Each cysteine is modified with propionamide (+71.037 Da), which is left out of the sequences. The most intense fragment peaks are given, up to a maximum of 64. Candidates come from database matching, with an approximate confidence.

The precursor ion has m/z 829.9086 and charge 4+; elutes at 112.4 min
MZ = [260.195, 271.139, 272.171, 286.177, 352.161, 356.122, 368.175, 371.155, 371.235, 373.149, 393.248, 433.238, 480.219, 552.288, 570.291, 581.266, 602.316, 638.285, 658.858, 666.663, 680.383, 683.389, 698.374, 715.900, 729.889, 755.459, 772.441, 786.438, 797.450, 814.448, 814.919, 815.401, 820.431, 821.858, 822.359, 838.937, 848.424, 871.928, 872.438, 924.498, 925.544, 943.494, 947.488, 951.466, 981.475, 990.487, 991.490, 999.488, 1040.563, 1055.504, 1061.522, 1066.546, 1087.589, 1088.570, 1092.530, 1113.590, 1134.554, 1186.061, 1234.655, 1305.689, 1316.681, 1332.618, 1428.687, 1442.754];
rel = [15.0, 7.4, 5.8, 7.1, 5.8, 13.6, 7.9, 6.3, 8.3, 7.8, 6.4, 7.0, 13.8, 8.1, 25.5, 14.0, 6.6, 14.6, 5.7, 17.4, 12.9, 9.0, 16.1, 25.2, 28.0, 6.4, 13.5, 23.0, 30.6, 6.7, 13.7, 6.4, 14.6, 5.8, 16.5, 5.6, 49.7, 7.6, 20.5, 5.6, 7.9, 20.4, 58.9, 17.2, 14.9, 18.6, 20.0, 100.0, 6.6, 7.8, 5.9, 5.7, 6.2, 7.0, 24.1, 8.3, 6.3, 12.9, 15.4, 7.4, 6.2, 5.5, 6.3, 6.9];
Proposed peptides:
  VDHQTGPIVWGEPGTN(deam)GQHAFYQLIHQGTK (90%)
  VDHQTGPIVWGEPGTNGQ(deam)HAFYQLIHQGTK (10%)
Modifications: deamidation on N16 | Precursor error: -0.2 ppm | Share of listed intensity explained: 50% | Taxon: Homo sapiens | Neutral mass: 3315.605 Da
Peak annotations for the first candidate:
mz,ion
433.238,y4
570.291,y5
683.389,y6
1087.589,y9
1234.655,y10
1305.689,y11
1442.754,y12
871.928,y15++
999.488,y18++
666.663,y18+++
1092.530,y20++
352.161,b3
480.219,b4
581.266,b5
638.285,b6
368.175,b7++
848.424,b8
947.488,b9
552.288,y5-H2O
990.487,y18-H2O++
1055.504,y19-NH3++
820.431,a8
371.155,int(PGTN(deam))
373.149,int(WGE)

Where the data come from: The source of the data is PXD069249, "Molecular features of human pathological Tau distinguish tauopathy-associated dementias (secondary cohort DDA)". Origin (species): Homo sapiens. Proteins were subjected to digestion with trypsin. Spectra from Q Exactive HF, fragmentation method HCD.